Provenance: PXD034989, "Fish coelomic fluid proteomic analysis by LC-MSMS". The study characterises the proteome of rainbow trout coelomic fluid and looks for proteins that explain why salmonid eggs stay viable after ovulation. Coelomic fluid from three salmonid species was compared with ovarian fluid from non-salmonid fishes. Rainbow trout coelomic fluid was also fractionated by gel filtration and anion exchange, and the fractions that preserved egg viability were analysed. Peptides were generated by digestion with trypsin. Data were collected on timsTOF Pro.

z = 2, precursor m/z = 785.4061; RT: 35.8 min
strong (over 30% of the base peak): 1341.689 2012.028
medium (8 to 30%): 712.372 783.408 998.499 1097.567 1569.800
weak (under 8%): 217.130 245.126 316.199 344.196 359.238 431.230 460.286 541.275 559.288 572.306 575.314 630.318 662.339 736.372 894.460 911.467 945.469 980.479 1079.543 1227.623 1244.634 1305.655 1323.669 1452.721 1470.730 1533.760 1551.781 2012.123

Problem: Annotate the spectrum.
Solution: y3 +AIR 359.238, y4 +T 460.286, y5 +D 575.314, y6 +H 712.372, y7 +A 783.408, y8 +Q 911.467, y9 +S 998.499, y10 +V 1097.567, y11 +F 1244.634, y12 +P 1341.689, y13 +E 1470.730, b5 572.306, y9-H2O 980.479, y12-H2O 1323.669, y12-H2O 2+ 662.339, y13-H2O 1452.721, precursor 1569.800, internal PF 245.126, internal PFV 344.196, internal PFVS 431.230, internal PFVSQ 559.288, internal PFVSQA 630.318

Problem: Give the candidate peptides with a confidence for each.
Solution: VEPFVSQAHDTAIR
Probability correct: 99%

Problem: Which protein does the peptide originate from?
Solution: Apolipoprotein Eb (LOC115176693, A0A674DAN4, Salmo trutta), residues 199 to 212.